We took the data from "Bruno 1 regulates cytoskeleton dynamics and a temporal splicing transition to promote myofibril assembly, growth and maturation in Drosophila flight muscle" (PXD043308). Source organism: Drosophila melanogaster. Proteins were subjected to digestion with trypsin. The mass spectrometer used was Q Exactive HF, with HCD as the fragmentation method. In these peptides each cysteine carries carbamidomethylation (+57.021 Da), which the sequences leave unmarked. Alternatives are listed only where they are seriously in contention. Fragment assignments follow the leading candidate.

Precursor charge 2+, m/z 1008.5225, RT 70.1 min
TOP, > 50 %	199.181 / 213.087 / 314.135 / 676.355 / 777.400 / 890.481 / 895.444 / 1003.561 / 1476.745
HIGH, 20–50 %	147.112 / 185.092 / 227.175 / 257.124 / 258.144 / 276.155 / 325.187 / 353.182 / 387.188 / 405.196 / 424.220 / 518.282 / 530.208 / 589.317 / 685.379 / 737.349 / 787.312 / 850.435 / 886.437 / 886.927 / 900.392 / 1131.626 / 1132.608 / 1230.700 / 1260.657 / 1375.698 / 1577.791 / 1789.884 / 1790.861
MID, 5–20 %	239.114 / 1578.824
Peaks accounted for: 147.112 is y1 | 185.092 is int PD-CO | 199.181 is a2 | 213.087 is int PD | 227.175 is b2 | 258.144 is y2-H2O | 276.155 is y2 | 314.135 is int PDT | 387.188 is y3-H2O | 405.196 is y3 | 518.282 is y4 | 530.208 is int PDTTD | 589.317 is y5 | 676.355 is y6 | 777.400 is y7 | 886.437 is y16-H2O++ | 886.927 is y16-NH3++ | 890.481 is y8 | 895.444 is y16++ | 1003.561 is y9 | 1131.626 is y10 | 1260.657 is y11 | 1375.698 is y12 | 1476.745 is y13 | 1577.791 is y14 | 1789.884 is y16
Potential peptides: {"LLPDTTDEQLLTSALEEK": "almost certain"}
Modified residues: none; Formula: C87H146N20O34; Calculated monoisotopic mass: 2015.0310 Da; Explained intensity: 75%; Bonds covered: 15 of 17; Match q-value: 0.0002; Source protein: 205 kDa microtubule-associated protein (Map205, P23226); Taxon: Drosophila melanogaster; Order taken from the database: P3-D4